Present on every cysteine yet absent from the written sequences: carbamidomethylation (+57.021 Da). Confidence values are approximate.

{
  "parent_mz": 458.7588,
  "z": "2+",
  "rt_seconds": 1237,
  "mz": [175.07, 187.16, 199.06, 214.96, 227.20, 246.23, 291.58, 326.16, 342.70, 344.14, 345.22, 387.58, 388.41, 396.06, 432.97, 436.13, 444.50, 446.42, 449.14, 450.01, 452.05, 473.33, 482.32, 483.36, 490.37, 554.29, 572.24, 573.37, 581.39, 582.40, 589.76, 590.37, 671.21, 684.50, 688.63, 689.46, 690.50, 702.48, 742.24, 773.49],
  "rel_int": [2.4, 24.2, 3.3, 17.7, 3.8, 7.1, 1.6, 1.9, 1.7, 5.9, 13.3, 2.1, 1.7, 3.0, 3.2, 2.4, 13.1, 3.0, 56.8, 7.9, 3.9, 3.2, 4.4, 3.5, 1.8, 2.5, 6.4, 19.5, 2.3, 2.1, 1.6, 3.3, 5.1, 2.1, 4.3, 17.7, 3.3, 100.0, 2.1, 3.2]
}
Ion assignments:
175.07 → y1 +R
246.23 → y2 +A
345.22 → y3 +V
444.50 → y4 +V
573.37 → y5 +E
702.48 → y6 +E
214.96 → b2 +TL
344.14 → b3 +E
473.33 → b4 +E
572.24 → b5 +V
671.21 → b6 +V
742.24 → b7 +A
684.50 → y6-H2O
326.16 → b3-H2O
554.29 → b5-H2O
187.16 → a2
Assignment: TLEEVVAR
Confidence: 0.99
Mods: none
Elemental formula: C39H69N11O14
Calculated mass: 915.5025 Da
Share of listed intensity explained: 61%
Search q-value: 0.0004
Species: Anaerotignum neopropionicum
Neutral mass: 915.503 Da
Cleavage: one end was not made by the enzyme
Order not shown by the fragments: T1-L2

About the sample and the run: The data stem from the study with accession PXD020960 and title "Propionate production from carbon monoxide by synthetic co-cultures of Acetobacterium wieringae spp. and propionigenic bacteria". Species in the dataset: Acetobacterium wieringae and Anaerotignum neopropionicum DSM 3847. Digestion of the proteins employed trypsin. The instrument in this experiment was LTQ Orbitrap; ions were fragmented by CID. Expect fragment mass errors of up to 0.5 m/z.